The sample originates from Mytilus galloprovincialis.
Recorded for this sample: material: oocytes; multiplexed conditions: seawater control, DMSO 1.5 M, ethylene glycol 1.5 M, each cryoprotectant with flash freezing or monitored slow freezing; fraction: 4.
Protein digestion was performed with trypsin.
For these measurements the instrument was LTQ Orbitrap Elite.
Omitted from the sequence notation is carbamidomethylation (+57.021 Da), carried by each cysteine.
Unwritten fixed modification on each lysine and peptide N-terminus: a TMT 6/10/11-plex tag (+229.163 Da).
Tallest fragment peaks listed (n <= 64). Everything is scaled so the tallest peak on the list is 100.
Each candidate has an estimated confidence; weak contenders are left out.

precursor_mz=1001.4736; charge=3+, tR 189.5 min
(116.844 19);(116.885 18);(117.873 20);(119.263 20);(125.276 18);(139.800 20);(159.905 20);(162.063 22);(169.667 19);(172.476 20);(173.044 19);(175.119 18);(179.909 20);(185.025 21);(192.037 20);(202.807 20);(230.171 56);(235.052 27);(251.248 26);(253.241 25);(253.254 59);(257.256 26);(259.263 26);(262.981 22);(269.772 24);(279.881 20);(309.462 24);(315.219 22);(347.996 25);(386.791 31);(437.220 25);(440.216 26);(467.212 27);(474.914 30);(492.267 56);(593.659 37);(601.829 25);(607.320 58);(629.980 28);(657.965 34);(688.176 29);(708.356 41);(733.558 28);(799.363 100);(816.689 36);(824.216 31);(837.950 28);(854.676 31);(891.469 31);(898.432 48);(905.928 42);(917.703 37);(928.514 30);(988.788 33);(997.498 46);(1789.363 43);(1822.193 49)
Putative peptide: FDFCVVDEDNSPTENLGQVVFGER 0.90
Elemental formula: C128[13C]4H197N32[15N]O45S
Error: +0.8 ppm
Matched intensity: 23%
Bond coverage: 7 of 23
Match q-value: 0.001
Protein match: Transmembrane 9 superfamily member (MGAL_10B041230, A0A8B6CSF5)
Organism: Mytilus galloprovincialis
Precursor neutral mass: 3001.399 Da
Fragment annotation: y1 (175.119), y5 (607.320), y8 (891.469), b2 (492.267), b4 (799.363), b5 (898.432), b6 (997.498), whole tag (230.171)